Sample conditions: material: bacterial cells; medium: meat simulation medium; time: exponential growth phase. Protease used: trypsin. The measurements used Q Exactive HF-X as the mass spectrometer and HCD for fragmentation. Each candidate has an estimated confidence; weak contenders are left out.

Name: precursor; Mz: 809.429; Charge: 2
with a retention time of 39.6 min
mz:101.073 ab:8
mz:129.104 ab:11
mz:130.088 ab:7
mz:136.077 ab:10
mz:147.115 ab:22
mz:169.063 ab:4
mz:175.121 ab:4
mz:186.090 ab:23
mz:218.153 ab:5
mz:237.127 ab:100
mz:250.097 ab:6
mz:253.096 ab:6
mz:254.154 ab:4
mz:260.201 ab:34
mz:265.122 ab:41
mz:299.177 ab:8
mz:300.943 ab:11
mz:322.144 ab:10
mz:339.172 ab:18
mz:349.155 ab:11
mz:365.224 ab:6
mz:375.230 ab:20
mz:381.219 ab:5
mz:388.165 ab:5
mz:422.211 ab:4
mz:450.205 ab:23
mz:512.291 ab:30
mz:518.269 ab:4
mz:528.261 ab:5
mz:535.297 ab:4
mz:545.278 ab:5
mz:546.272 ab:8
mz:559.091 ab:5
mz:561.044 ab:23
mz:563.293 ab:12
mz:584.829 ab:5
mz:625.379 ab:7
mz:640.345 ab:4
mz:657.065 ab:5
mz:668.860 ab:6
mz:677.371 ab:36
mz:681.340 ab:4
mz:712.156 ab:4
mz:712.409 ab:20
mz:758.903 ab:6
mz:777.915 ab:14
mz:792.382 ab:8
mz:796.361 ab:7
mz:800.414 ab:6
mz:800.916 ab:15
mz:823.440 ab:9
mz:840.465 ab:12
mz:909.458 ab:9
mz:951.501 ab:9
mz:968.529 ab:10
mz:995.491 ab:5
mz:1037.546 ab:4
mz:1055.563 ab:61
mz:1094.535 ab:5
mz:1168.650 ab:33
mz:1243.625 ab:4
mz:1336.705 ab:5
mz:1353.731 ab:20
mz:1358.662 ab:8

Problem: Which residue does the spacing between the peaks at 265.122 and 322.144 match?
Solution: The difference is 57.022, which corresponds to glycine (G), residue mass 57.021.

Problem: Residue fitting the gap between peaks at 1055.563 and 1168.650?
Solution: Measured gap 113.087 versus residue mass 113.084: a match to leucine or isoleucine (L/I).

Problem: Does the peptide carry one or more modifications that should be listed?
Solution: No, nothing to report.

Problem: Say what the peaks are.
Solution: 101.073 imm Q | 129.104 y1-H2O | 130.088 y1-NH3 | 136.077 imm Y | 147.115 y1 | 186.090 internal-GQ | 237.127 a2 | 253.096 internal-HD | 260.201 y2 | 265.122 b2 | 299.177 internal-GQL | 322.144 b3 | 349.155 internal-YGQ | 375.230 y3 | 422.211 a4 | 450.205 b4 | 512.291 y4 | 535.297 a5 | 545.278 b5-H2O | 563.293 b5 | 584.829 y10++ | 625.379 y5 | 640.345 y11-NH3++ | 668.860 y12-NH3++ | 677.371 y12++ | 712.409 y6 | 758.903 y13++ | 800.916 p-NH3++ | 823.440 y7-NH3 | 840.465 y7 | 951.501 y8-NH3 | 968.529 y8 | 1037.546 y9-H2O | 1055.563 y9 | 1168.650 y10 | 1243.625 b11 | 1336.705 y12-NH3 | 1353.731 y12 | 1358.662 b12

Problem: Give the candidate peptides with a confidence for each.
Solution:
1. TYGQLSQQSLHDLK (prob. 0.99)

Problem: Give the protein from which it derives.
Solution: Cysteine--tRNA ligase (cysS, A0A1D2LV38, Brochothrix thermosphacta), residues 151 to 164.